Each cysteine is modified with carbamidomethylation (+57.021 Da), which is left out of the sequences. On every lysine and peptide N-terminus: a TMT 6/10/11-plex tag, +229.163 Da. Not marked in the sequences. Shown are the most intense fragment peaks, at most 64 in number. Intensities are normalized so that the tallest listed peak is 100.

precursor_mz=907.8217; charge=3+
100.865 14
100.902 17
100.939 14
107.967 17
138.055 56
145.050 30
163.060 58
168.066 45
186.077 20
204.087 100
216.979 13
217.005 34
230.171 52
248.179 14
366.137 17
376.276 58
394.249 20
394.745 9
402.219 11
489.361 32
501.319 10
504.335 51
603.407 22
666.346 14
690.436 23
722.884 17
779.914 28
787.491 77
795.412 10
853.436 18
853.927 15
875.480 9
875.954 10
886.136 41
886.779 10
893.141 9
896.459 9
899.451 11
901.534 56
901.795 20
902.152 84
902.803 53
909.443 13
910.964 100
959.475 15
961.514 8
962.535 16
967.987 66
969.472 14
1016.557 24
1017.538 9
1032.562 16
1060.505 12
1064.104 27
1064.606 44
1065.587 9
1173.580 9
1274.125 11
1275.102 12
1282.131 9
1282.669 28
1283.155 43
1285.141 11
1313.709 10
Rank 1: MASQRPVSSTGINFDNPSVQK
Chance of being right: 0.99
Modified residues: only the fixed ones
Formula: C111[13C]8H195N31[15N]2O37S
Precursor error: +4.1 ppm
Backbone bonds with an ion: 11 of 20
Source protein: Nuclear receptor coactivator 5 (Ncoa5, A0A8I6AHM9)
Location: 529-549
Cleavage: one end was not made by the enzyme
Identified fragments: y1+ 376.28; y2+ 504.34; y3+ 603.41; y4+ 690.44; y5+ 787.49; y5++ 394.25; y6+ 901.53; y7+ 1016.56; b5++ 402.22; b11++ 666.35; b12++ 722.88; b13++ 779.91; b14++ 853.44; b15++ 910.96; b16++ 967.99; b20++ 1173.58; b11-H2O+ 1313.71; b16-NH3++ 959.48; parent-NH3+++ 902.15; cleaved tag 230.17

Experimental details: Origin (species): Rattus norvegicus. Conditions of this sample: material: adenohypophysis; multiplexed conditions: negative control and GnRH (gonadorelin) treated. Peptides were produced with trypsin as the protease. Instrument: Q Exactive HF; fragmentation: HCD.